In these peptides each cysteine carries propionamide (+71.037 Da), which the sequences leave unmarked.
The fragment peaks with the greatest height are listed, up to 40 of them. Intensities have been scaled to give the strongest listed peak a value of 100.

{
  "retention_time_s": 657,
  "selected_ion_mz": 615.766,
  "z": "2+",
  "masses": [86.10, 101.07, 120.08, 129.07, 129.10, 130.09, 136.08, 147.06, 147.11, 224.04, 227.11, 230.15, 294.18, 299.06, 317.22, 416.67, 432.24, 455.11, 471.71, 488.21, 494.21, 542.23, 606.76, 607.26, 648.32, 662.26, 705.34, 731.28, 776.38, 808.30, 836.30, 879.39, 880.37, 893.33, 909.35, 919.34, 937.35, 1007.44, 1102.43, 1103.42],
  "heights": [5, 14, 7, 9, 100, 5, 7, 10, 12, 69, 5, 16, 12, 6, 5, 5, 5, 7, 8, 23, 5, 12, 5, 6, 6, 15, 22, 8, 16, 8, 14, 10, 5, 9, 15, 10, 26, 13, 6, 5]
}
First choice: SREDCCTKF
How sure: secure
PTMs: only the fixed ones | Formula: C49H79N15O18S2 | Theoretical neutral mass: 1229.5169 Da | Share of listed intensity explained: 27% | Bond coverage: 4 of 8 | Neutral mass: 1229.517 Da | Order taken from the database: S1-D4, K8-F9
Peak annotations:
  120.08 F immonium
  227.11 b2-NH3
  294.18 y2
  488.21 b4
  606.76 precursor-H2O++
  607.26 precursor-NH3++
  662.26 b5
  808.30 a6
  836.30 b6
  909.35 a7
  919.34 b7-H2O
  937.35 b7

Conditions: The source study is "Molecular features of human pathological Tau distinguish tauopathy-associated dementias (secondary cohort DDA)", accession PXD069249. The sample originates from Homo sapiens. Recorded for this sample: material: brain tissue, Brodmann area 39; extract: sarkosyl-insoluble fraction; clinical group: Pick's disease. Digested with trypsin. Acquisition: HCD on Q Exactive HF.